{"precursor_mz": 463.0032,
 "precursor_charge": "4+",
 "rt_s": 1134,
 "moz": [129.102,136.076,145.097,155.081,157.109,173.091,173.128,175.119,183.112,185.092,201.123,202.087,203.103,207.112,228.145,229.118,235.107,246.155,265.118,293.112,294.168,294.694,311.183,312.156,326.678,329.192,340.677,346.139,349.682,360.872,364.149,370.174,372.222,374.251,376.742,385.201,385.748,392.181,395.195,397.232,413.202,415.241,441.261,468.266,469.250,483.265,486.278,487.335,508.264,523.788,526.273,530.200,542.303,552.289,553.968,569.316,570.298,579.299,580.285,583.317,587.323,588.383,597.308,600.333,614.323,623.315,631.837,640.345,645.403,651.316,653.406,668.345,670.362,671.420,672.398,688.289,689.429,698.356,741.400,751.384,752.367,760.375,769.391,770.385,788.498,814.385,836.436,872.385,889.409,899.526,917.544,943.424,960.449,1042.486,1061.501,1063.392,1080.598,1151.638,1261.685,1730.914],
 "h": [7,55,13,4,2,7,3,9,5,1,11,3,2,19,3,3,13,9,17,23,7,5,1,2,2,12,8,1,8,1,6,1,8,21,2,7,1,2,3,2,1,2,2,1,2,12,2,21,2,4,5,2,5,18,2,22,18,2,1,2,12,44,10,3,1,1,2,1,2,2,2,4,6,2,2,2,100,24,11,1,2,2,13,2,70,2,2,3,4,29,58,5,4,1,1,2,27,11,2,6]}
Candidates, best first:
- TARPGSQAYEVTTIKAR (confidence 99%)
Mods: none | Molecular formula: C79H133N25O26 | Monoisotopic mass: 1847.9854 Da | Mass error: -0.9 ppm | Backbone bonds with an ion: 15 of 16 | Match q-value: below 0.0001 | Protein: Dipeptidyl-peptidase V (SMACR_04565, A0A8S9A5Q7) | Protein positions: 135-151 | Taxon: Sordaria macrospora | Precursor neutral mass: 1847.984 Da
Marked peaks:
175.119 y1
246.155 y2
374.251 y3
487.335 y4
588.383 y5
294.694 y5^2
689.429 y6
788.498 y7
917.544 y8
1080.598 y9
360.872 y9^3
1151.638 y10
640.345 y11^2
583.317 y16^3
173.091 b2
329.192 b3
483.265 b5
570.298 b6
698.356 b7
349.682 b7^2
769.391 b8
385.201 b8^2
1061.501 b10
157.109 y1-18
228.145 y2-18
671.420 y6-18
672.398 y6-17
385.748 y7-18^2
899.526 y8-18
1261.685 y11-18
631.837 y11-17^2
1730.914 y16-17
155.081 b2-18
311.183 b3-18
552.289 b6-18
340.677 b7-18^2
751.384 b8-18
752.367 b8-17
145.097 a2
542.303 a6
670.362 a7
741.400 a8
173.128 internal VT-28
183.112 internal VT-18
185.092 internal TT-18
201.123 internal VT
203.103 internal TT
207.112 internal AY-28
229.118 internal EV
235.107 internal AY
265.118 internal YE-28
293.112 internal YE
346.139 internal AYE-18
364.149 internal AYE
370.174 internal PGSQ
392.181 internal YEV
136.076 immonium Y

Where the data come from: The sample analysed here came from Sordaria macrospora. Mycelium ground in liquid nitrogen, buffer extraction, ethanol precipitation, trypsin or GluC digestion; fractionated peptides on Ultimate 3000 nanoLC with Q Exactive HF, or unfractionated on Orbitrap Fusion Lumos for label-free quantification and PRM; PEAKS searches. Experimental condition: strain: R19027 (wild type); genotype: wild type; genome: PRJNA391581; material: mycelium; time: 7 days; medium: BMM liquid medium; method: trypsin digestion, pH 8. Digestion was done with trypsin.